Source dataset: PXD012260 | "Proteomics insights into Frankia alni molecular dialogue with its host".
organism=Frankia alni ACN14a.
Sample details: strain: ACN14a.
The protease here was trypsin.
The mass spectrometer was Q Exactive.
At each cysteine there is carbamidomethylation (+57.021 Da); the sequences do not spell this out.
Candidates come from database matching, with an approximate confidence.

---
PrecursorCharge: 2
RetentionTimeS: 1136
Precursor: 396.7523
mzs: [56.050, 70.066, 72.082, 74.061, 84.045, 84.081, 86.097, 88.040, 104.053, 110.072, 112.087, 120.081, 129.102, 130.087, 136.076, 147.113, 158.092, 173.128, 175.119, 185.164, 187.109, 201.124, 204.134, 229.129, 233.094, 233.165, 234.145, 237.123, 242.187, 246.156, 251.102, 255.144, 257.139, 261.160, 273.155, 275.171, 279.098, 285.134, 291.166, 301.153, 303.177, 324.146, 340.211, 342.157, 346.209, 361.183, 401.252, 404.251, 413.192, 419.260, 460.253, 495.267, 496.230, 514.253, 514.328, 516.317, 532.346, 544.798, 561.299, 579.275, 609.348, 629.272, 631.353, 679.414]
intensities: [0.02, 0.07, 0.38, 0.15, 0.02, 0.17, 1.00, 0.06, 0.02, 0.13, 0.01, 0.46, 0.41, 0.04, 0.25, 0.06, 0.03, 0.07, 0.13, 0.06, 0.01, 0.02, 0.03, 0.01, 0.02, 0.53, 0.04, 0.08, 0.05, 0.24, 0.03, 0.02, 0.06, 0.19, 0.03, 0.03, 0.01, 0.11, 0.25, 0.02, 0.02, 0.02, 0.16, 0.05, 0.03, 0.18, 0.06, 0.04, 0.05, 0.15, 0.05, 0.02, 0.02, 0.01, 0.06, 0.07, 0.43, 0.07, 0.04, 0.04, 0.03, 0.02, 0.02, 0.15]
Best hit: LFLKGSK
Confidence: high, 99%
PTMs: none
Formula: C38H65N9O9
Calculated monoisotopic mass: 791.4905 Da
Error: -0.6 ppm
Source protein: Small ribosomal subunit protein uS4 (rpsD, Q0RRP4)
Protein's organism: Frankia alni
Order taken from the database: none
Ions assigned:
147.113 → y1
234.145 → y2
291.166 → y3
419.260 → y4
532.346 → y5
679.414 → y6
340.211 → y6++
261.160 → b2
129.102 → y1-H2O
130.087 → y1-NH3
273.155 → y3-H2O
401.252 → y4-H2O
233.165 → a2
242.187 → int(LK)
84.081 → Imm-K-NH3
86.097 → Imm-L/I
120.081 → Imm-F